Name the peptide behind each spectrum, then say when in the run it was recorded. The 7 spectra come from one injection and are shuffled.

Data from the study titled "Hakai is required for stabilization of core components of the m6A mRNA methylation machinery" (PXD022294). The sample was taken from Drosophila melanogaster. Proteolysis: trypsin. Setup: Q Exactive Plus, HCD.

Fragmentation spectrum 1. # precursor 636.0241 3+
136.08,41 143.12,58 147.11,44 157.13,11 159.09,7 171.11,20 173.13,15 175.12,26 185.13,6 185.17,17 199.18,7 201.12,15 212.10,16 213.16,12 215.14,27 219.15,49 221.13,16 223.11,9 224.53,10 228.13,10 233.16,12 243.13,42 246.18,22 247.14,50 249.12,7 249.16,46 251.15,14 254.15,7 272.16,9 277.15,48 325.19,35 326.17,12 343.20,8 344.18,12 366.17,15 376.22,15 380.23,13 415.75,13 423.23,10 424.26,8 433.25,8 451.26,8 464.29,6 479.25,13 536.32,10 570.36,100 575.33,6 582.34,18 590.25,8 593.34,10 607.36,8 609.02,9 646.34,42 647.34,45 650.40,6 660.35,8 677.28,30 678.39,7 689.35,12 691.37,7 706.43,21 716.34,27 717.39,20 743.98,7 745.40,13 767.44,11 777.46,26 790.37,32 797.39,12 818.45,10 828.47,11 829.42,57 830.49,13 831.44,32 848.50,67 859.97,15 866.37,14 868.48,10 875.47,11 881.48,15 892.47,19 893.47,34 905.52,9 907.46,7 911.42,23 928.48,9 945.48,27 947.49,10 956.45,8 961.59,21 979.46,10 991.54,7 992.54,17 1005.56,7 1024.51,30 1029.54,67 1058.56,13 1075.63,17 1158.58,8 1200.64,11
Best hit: GLTALHIAALNNM[+15.9949]PNLVK
ID confidence: confident
Annotation: a2 = 143.12; y1 = 147.11; b2 = 171.11; y2 = 246.18; b3-H2O = 254.15; b3 = 272.16; b4-H2O = 325.19; b4 = 343.20; b8-H2O 2+ = 380.23; b9-H2O 2+ = 415.75; int. TALH = 423.23; int. PNLV = 424.26; y5 = 570.36; b6-H2O = 575.33; b6 = 593.34; b13-NH3 2+ = 660.35; b7 = 706.43; y6 = 717.39; y7-CH4SO = 767.44; b8 = 777.46; b9-H2O = 830.49; y7 = 831.44; b9 = 848.50; y16-NH3 2+ = 859.97; y16 2+ = 868.48; y8-CH4SO = 881.48; y8 = 945.48; b10 = 961.59; y9 = 1058.56; b11 = 1075.63; y11 = 1200.64
tR = 154.3 min

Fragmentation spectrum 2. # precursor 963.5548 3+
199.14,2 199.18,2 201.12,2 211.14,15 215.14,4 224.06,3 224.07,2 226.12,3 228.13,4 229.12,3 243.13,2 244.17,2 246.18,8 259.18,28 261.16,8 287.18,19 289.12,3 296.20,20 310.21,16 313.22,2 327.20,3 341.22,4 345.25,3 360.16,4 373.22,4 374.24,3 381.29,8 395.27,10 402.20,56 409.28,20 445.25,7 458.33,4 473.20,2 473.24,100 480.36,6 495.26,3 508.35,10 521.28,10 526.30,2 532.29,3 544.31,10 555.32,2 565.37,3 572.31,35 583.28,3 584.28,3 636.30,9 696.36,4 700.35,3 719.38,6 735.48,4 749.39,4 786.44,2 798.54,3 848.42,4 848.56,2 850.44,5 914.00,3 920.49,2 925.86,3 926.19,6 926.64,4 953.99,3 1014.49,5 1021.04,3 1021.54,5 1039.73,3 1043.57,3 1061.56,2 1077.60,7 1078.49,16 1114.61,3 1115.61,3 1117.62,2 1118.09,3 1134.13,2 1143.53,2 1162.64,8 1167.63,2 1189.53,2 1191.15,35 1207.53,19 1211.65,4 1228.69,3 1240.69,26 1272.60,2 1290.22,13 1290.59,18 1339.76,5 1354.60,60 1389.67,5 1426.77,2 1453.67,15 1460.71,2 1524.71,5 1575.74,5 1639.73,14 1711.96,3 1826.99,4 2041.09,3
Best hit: LPVVVGGLLDVDC[+125.0477]SEDIIKNLILVVK
ID confidence: confident
Annotation: b2 = 211.14; int. GGL = 228.13; y2 = 246.18; int. PVV = 296.20; b3 = 310.21; int. VGGL = 327.20; int. NLI = 341.22; y3 = 345.25; a4 = 381.29; int. PVVV = 395.27; b4 = 409.28; y4 = 458.33; a5 = 480.36; b5 = 508.35; b6 = 565.37; b8 = 735.48; y7 = 798.54; b9 = 848.56; y15 2+ = 914.00; y25 3+ = 925.86; y25 3+ isotope = 926.19; y8 = 926.64; y17 2+ = 1021.04; y17 2+ isotope = 1021.54; y9 = 1039.73; y18 2+ = 1077.60; y19 2+ = 1134.13; y20 2+ = 1162.64; y21 2+ = 1191.15; y22 2+ = 1240.69; y23 2+ = 1290.22; y24 2+ = 1339.76; y14 = 1711.96; y15 = 1826.99; y17 = 2041.09
tR = 219.2 min

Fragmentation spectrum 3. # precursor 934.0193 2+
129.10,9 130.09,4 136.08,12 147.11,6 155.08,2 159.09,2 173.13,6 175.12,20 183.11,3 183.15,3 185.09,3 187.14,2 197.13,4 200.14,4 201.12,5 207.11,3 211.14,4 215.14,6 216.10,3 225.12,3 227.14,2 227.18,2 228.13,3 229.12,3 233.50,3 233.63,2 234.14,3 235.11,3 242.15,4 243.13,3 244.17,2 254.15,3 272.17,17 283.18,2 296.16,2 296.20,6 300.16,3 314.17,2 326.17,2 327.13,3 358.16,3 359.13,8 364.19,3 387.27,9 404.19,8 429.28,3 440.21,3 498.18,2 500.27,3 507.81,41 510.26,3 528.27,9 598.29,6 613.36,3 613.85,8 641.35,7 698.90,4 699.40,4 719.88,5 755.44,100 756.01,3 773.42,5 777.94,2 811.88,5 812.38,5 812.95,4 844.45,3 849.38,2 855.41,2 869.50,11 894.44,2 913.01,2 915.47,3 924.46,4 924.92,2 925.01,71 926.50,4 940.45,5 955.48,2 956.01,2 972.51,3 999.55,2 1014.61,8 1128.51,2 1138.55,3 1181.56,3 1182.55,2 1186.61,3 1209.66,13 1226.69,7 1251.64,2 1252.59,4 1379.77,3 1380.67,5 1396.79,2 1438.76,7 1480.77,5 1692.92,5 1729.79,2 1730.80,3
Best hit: EIDIGIPDATGRLEVLR
ID confidence: confident
Annotation: y1 = 175.12; int. IP-CO = 183.15; int. ID-CO = 201.12; int. IP = 211.14; a2 = 215.14; b2-H2O = 225.12; int. ID = 229.12; b2 = 243.13; int. IPD = 326.17; b3 = 358.16; y3 = 387.27; a5 = 500.27; y9 2+ = 507.81; b5-H2O = 510.26; b5 = 528.27; int. PDATGR = 598.29; a6 = 613.36; y11 2+ = 613.85; b6 = 641.35; y13 2+ = 698.90; y13 2+ isotope = 699.40; y14 2+ = 755.44; y15 2+ = 812.95; y16 2+ = 869.50; b9 = 924.46; precursor-H2O 2+ = 925.01; y9 = 1014.61; y11-NH3 = 1209.66; y11 = 1226.69; y13-NH3 = 1379.77; y13 = 1396.79; b14 = 1480.77; b16 = 1692.92
tR = 181.7 min

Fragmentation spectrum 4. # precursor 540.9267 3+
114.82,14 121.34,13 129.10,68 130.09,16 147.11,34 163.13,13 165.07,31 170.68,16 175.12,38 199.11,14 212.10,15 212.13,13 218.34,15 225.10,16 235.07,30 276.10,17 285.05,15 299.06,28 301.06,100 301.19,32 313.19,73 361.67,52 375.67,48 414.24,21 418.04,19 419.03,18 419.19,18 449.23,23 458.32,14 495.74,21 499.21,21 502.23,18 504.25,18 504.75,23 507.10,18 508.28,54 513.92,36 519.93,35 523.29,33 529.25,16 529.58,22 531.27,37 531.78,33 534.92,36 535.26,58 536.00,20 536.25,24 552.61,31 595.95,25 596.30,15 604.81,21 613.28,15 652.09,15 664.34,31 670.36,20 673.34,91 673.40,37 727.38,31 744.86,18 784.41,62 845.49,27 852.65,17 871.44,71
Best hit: M[+15.9949]QHSLHSGGGGGGIGPR
ID confidence: confident
Annotation: y1 = 175.12; b2-CH4SO = 212.10; b2 = 276.10; b6 2+ = 375.67; b7 2+ = 419.19; y15 3+ = 449.23; y12-H2O 2+ = 495.74; y12 2+ = 504.75; precursor-H2O 3+ = 534.92; precursor-H2O 3+ isotope = 535.26; y14-NH3 2+ = 596.30; y14 2+ = 604.81; y15-H2O 2+ = 664.34; y8 = 670.36; y15 2+ = 673.34; y9 = 727.38; y10 = 784.41; y11 = 871.44
tR = 29.7 min

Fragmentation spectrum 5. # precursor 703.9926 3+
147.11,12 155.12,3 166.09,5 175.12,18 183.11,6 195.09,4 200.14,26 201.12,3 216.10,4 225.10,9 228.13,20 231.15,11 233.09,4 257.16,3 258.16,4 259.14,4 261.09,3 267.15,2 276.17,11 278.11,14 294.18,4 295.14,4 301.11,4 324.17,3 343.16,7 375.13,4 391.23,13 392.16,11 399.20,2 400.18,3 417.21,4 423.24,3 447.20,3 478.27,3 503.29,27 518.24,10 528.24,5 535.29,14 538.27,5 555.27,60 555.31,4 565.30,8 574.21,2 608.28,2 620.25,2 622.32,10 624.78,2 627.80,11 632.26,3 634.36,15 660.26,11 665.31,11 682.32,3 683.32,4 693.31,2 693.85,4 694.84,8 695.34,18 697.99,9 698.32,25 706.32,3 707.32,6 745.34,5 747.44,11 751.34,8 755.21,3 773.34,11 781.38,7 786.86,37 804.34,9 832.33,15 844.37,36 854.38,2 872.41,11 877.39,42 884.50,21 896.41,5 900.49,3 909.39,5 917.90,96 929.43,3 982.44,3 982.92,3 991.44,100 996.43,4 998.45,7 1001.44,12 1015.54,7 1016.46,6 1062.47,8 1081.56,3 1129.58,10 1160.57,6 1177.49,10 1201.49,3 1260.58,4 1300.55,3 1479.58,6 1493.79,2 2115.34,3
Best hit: KFFDANYDGRDYDASAVR
ID confidence: confident
Annotation: y1 = 175.12; y2-NH3 = 257.16; b2-H2O = 258.16; b2-NH3 = 259.14; int. FF-CO = 267.15; b2 = 276.17; int. FF = 295.14; int. DAN = 301.11; b3 = 423.24; y5 = 503.29; b4 = 538.27; y10 2+ = 555.27; precursor-H2O 3+ = 697.99; precursor-NH3 3+ = 698.32; b6-NH3 = 706.32; y13 2+ = 751.34; y7 = 781.38; y14 2+ = 786.86; b13 2+ = 804.34; y15 2+ = 844.37; y8 = 896.41; y16-NH3 2+ = 909.39; y16 2+ = 917.90; y17-H2O 2+ = 982.44; y17-NH3 2+ = 982.92; y17 2+ = 991.44; b8 = 1001.44
Probably co-isolated: YNNMHIVGSPFK/2 at m/z 703.85, with y1 = 147.11; b2 = 278.11; y2 = 294.18; y3 = 391.23; b3 = 392.16; y4 = 478.27; y5 = 535.29; y6 = 634.36; b5 = 660.26; y7 = 747.44; b6 = 773.34; b7 = 872.41; y8 = 884.50; b8 = 929.43; y9 = 1015.54; b9 = 1016.46; y10 = 1129.58; b11 = 1260.58
tR = 107.6 min

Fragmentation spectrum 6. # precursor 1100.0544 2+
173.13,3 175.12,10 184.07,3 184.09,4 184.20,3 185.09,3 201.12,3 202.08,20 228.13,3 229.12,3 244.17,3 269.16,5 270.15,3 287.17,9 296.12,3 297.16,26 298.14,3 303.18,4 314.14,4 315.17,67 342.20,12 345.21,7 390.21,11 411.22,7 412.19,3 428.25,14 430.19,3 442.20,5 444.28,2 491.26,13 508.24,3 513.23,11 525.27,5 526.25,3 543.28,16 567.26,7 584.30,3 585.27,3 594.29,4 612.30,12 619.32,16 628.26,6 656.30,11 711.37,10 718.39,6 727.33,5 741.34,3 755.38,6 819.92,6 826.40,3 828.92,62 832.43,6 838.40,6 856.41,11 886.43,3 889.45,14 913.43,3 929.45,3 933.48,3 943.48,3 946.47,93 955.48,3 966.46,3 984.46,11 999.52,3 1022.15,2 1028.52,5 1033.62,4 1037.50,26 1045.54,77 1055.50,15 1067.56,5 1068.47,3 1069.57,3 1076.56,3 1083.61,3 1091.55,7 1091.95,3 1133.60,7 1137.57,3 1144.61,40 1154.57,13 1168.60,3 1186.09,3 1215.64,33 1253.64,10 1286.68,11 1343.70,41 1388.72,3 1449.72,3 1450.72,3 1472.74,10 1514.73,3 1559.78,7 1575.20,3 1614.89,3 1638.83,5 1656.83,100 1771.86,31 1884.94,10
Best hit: NSILDPSEGAAVVGGNVQTSQR
ID confidence: confident
Annotation: int. SI-CO = 173.13; y1 = 175.12; b2-H2O = 184.07; int. PS = 185.09; int. SI = 201.12; b2 = 202.08; int. VQ = 228.13; int. LD = 229.12; a3 = 287.17; int. PSE-H2O = 296.12; b3-H2O = 297.16; b3-NH3 = 298.14; y2 = 303.18; int. PSE = 314.14; b3 = 315.17; int. ILD = 342.20; y3 = 390.21; b4-NH3 = 411.22; b4 = 428.25; int. PSEGA = 442.20; y4 = 491.26; int. PSEGAA = 513.23; b5-H2O = 525.27; b5-NH3 = 526.25; b5 = 543.28; y5 = 619.32; y6 = 718.39; y17-H2O 2+ = 819.92; y17 2+ = 828.92; y7 = 832.43; b8-H2O = 838.40; b8 = 856.41; y18 2+ = 886.43; y8 = 889.45; b9 = 913.43; y9-NH3 = 929.45; y9 = 946.47; b10-H2O = 966.46; b10 = 984.46; y20 2+ = 999.52; y10-NH3 = 1028.52; y10 = 1045.54; b11 = 1055.50; y11 = 1144.61; b12 = 1154.57; y12 = 1215.64; b13 = 1253.64; y13 = 1286.68; y14 = 1343.70; y15 = 1472.74; y16 = 1559.78; y17-H2O = 1638.83; y17 = 1656.83; y18 = 1771.86; y19 = 1884.94
tR = 133.8 min

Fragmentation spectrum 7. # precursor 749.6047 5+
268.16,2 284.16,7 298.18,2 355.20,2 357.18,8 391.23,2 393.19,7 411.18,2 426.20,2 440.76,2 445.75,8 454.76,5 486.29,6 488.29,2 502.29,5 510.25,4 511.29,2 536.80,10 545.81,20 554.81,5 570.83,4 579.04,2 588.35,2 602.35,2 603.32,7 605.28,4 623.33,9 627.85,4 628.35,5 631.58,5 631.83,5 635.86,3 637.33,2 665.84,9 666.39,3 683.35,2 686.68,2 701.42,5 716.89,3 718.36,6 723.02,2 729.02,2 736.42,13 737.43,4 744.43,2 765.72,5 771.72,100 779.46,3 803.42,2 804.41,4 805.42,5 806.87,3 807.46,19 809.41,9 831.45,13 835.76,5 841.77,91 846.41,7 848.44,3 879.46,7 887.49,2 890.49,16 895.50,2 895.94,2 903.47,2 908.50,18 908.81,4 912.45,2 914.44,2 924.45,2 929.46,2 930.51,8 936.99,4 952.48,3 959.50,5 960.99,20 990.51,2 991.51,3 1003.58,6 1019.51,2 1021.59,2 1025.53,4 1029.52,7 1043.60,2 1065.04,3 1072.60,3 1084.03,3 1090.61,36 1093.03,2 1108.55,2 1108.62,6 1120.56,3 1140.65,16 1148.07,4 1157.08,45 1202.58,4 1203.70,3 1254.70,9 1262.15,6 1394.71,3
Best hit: MAAHVLLATLSIPLPSAHPEFDRFIEADKSPLEK
ID confidence: confident
Annotation: int. SIP = 298.18; int. PSAH = 393.19; b4 = 411.18; b9-H2O 2+ = 445.75; b9 2+ = 454.76; y4 = 486.29; b10-H2O 2+ = 502.29; b5 = 510.25; b10 2+ = 511.29; b11-H2O 2+ = 545.81; b11 2+ = 554.81; b12-H2O 2+ = 602.35; int. PLPSAH = 603.32; b6 = 623.33; y17 3+ = 686.68; y6 = 701.42; y12 2+ = 716.89; b7 = 736.42; y20 3+ = 771.72; a8 = 779.46; b8 = 807.46; y21 3+ = 809.41; y22 3+ = 841.77; y23 3+ = 879.46; y8 = 887.49; b9-H2O = 890.49; b9 = 908.50; y16-NH3 2+ = 952.48; y16 2+ = 960.99; b10-H2O = 1003.58; b10 = 1021.59; y17 2+ = 1029.52; y18 2+ = 1065.04; b11-H2O = 1090.61; y19 2+ = 1108.55; b11 = 1108.62; y20-H2O 2+ = 1148.07; y20 2+ = 1157.08; b12-H2O = 1203.70; y22 2+ = 1262.15
Probably co-isolated: VYYLLYYFPTR/2 at m/z 749.39, with b3 = 426.20; y5 = 683.35; y6 = 846.41; y7 = 959.50
tR = 210.9 min